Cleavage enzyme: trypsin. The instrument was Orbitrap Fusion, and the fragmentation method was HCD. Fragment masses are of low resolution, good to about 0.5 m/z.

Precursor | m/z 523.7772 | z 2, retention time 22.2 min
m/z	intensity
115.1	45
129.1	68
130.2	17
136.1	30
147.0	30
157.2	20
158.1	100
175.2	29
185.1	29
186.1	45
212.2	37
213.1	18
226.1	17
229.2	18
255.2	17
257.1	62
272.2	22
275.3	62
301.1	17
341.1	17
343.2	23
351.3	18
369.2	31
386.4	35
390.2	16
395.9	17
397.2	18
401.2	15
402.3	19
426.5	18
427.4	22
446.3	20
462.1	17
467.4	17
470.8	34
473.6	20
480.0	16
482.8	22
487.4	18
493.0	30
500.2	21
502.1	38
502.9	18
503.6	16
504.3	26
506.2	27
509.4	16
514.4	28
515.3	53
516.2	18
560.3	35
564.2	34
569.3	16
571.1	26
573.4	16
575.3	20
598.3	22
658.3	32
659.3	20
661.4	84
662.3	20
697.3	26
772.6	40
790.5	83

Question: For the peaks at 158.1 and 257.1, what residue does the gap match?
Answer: Taking the difference yields 99.0, in agreement with valine (V), residue mass 99.1.

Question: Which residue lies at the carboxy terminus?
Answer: Lysine, symbol K.

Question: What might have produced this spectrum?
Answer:
1) (carb)-NVETGLDKK - 0.90

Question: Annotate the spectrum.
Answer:
158.1,b1
661.4,y6
790.5,y7
129.1,y1-18
257.1,b2
275.3,y2
560.3,y5
369.2,b3-17
147.0,y1
662.3,y6 iso1
229.2,a2
395.9,y7^2
390.2,y3

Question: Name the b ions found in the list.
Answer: b1 and b2.